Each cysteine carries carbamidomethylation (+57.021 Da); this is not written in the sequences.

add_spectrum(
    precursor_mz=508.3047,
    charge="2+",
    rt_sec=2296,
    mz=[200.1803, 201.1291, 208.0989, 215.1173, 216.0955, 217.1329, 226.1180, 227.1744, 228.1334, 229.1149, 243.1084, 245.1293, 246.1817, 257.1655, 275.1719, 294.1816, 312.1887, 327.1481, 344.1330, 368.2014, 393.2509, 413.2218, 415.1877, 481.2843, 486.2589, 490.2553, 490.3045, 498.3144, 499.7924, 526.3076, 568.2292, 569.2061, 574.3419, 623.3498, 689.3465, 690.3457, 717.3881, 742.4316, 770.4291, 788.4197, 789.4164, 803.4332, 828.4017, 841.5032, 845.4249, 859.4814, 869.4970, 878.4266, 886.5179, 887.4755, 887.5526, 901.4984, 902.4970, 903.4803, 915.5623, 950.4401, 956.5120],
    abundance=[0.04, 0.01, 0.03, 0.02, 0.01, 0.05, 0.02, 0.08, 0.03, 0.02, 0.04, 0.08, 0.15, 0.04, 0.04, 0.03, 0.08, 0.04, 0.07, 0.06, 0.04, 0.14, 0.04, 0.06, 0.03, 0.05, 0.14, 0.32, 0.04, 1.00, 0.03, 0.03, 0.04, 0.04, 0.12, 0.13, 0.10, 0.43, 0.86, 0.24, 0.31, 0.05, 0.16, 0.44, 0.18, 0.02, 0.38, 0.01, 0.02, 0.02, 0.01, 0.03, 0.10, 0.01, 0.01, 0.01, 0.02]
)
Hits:
* RQGAIPFVK [good, 95%]
Mods: none | Chemical formula: C47H78N14O11 | Precursor mass error: -2.6 ppm | Share of listed intensity explained: 63% | Backbone bonds with an ion: 5 of 8 | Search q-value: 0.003 | Measured neutral mass: 1014.595 Da | Residues the ladder does not order: R1-A4
Peaks accounted for:
b5	526.3076
b7	770.4291
a8	841.5032
a7	742.4316
b8	869.4970
a5	498.3144
y2	246.1817
y4	490.3045
b4	413.2218
int PF	245.1293
b6 2+	312.1887
int PF-CO	217.1329
y3	393.2509
prec-NH3 2+	499.7924

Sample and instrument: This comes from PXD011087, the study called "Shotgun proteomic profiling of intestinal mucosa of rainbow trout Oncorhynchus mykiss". Material from Oncorhynchus mykiss was analysed. The sample: material: posterior intestinal mucosa; treatment: Yersinia ruckeri biotype 1 (CSF007-82) bath exposure; time: 3 days post exposure; extract: FASP tryptic digest. The protease used was trypsin. The instrument in this experiment was TripleTOF 5600.